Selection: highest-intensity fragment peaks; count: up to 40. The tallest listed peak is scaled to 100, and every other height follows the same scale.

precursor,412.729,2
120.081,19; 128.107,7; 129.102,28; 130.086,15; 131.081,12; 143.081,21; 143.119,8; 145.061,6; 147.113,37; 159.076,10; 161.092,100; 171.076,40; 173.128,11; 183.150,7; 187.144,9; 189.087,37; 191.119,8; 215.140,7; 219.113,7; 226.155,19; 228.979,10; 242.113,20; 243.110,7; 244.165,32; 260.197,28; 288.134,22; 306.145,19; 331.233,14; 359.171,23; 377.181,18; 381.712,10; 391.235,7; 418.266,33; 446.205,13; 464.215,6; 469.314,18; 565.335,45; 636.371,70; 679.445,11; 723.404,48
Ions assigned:
  147.113 y1 +K
  260.197 y2 +I
  331.233 y3 +A
  418.266 y4 +S
  565.335 y5 +F
  636.371 y6 +A
  723.404 y7 +S
  189.087 b2 +TS
  129.102 y1-H2O
  130.086 y1-NH3
  171.076 b2-H2O
  242.113 b3-H2O
  161.092 a2
  131.081 internal SA-CO
  159.076 internal SA
  191.119 internal AF-CO
  219.113 internal AF
  288.134 internal SAF-H2O
  306.145 internal SAF
  377.181 internal AFSA
  120.081 Imm-F
Proposed sequence: TSAFSAIK
Reliability: 99%
Explained intensity: 73%
Bond coverage: 7 of 7
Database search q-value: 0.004
Measured neutral mass: 823.443 Da

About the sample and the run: Conditions of this sample: organism: Metallosphaera javensis and Candidatus Micrarchaeota ARM-1; material: whole cells; treatment: co-culture with symbiont ARM-1. Peptides were produced with trypsin as the protease. Mass spectrometer Orbitrap Exploris 480, fragmentation HCD.